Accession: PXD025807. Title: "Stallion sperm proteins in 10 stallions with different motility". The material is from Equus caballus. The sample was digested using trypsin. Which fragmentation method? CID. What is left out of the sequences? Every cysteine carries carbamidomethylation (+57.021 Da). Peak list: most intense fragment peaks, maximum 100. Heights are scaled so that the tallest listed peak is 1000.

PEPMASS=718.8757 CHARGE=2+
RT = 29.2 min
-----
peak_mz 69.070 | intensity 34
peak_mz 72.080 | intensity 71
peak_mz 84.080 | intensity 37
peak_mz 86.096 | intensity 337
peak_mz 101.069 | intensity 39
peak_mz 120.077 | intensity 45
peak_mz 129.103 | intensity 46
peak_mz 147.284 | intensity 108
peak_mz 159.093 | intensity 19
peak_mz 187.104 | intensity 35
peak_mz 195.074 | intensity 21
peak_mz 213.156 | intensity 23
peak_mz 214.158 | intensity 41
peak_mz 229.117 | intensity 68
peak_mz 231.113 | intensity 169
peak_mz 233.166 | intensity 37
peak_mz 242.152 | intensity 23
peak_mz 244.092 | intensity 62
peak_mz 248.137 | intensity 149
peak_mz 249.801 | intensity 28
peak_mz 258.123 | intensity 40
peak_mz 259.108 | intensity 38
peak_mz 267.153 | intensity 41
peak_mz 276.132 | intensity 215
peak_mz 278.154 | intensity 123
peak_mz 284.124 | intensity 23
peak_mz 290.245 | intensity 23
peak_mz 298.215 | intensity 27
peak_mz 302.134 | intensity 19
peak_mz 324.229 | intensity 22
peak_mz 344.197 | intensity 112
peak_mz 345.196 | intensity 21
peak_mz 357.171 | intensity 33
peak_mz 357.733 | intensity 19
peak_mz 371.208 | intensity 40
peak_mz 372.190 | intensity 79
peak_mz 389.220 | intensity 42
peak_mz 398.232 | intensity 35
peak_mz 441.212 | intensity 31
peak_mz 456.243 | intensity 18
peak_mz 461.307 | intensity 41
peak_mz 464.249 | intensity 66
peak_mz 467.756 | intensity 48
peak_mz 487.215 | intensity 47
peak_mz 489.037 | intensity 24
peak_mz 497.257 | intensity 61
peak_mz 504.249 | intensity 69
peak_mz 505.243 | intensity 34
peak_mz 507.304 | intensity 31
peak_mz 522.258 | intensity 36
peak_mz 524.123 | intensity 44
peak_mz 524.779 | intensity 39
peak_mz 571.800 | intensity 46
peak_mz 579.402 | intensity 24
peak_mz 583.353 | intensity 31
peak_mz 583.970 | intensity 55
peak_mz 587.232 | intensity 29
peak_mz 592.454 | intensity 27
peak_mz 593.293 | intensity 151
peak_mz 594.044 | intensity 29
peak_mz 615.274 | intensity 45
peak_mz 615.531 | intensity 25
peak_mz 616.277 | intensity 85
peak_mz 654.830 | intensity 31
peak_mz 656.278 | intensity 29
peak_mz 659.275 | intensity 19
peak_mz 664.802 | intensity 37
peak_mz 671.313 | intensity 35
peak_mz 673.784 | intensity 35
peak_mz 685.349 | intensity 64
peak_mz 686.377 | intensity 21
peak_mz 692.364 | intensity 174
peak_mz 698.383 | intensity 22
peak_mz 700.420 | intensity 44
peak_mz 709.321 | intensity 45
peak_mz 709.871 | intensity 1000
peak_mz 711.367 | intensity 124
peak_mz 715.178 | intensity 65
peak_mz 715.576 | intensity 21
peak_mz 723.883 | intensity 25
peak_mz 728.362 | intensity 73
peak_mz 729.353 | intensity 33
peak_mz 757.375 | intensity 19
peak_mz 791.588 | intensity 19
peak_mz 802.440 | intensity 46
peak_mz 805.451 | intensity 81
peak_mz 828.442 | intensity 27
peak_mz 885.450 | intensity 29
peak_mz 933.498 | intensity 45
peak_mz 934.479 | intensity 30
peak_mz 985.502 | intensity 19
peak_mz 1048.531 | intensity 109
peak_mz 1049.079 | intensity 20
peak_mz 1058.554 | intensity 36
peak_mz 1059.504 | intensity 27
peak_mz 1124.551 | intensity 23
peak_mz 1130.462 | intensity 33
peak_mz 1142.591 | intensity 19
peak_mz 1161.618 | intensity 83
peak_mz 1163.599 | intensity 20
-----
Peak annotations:
  278.154 y2
  464.249 y4
  593.293 y5
  692.364 y6
  805.451 y7
  933.498 y8
  1048.531 y9
  524.779 y9²⁺
  1161.618 y10
  276.132 b2
  389.220 b3
  504.249 b4
  129.103 y1-H2O
  258.123 b2-H2O
  259.108 b2-NH3
  371.208 b3-H2O
  372.190 b3-NH3
  487.215 b4-NH3
  615.274 b5-NH3
  728.362 b6-NH3
  1142.591 b10-NH3
  101.069 a1
  248.137 a2
  709.871 prec-H2O²⁺
  229.117 int(ID)
  244.092 int(DQ)
  456.243 int(DQLV)
  72.080 imm V
  84.080 imm K-NH3
  86.096 imm L/I
Assignment: QFIDQLVESVMK
Estimated probability: 99%
Elemental formula: C64H105N15O20S
Precursor error: -0.9 ppm
Protein: A-kinase anchoring protein 4 (AKAP4, F6Y5Z4)
Residues: 687-698
Protein's organism: Equus caballus
Neutral mass: 1435.737 Da
Stretches of unproven order: Q1-F2, S9-V10, M11-K12